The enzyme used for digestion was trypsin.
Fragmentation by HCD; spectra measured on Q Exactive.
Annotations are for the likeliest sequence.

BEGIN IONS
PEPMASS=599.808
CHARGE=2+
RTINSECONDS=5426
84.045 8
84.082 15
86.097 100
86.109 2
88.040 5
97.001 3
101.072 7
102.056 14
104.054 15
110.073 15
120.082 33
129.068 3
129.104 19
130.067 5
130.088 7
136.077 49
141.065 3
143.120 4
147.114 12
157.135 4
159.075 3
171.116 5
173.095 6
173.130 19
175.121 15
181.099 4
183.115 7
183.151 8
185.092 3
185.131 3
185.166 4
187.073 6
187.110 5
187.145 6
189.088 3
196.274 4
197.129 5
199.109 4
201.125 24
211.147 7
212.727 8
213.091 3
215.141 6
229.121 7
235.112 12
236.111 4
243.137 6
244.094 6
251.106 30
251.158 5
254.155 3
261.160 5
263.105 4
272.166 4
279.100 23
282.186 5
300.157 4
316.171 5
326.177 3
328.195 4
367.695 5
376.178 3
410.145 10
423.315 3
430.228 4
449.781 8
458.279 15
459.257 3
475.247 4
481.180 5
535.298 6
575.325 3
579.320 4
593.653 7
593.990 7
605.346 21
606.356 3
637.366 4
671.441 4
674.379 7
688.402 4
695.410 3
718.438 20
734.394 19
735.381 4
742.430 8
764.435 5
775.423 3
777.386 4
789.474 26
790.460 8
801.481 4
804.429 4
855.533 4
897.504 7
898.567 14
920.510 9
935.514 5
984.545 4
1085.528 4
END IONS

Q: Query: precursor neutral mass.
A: Multiplying (m/z − 1.00728) by 2 gives a neutral mass of 1197.601 Da.

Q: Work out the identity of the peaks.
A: 175.12 -> y1 +R, 458.28 -> y4 +PSV, 605.35 -> y5 +F, 718.44 -> y6 +L, 789.47 -> y7 +A, 920.51 -> y8 +M, 279.10 -> b2 +DY, 410.15 -> b3 +M, 481.18 -> b4 +A, 88.04 -> a1, 251.11 -> a2, 157.14 -> internal AL-CO, 185.09 -> internal PS, 185.13 -> internal AL, 187.11 -> internal SV, 316.17 -> internal MAL, 86.10 -> L/I immonium, 104.05 -> M immonium, 120.08 -> F immonium, 136.08 -> Y immonium

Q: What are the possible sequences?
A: DYMALFPSVR [near certain]

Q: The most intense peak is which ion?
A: The ion at m/z 86.097 is L/I immonium, corresponding to the immonium ion of leucine or isoleucine.

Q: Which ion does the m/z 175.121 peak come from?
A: You are looking at y1 at m/z 175.121, which corresponds to the last residue (R), charge 1+.

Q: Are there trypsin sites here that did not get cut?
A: There are none.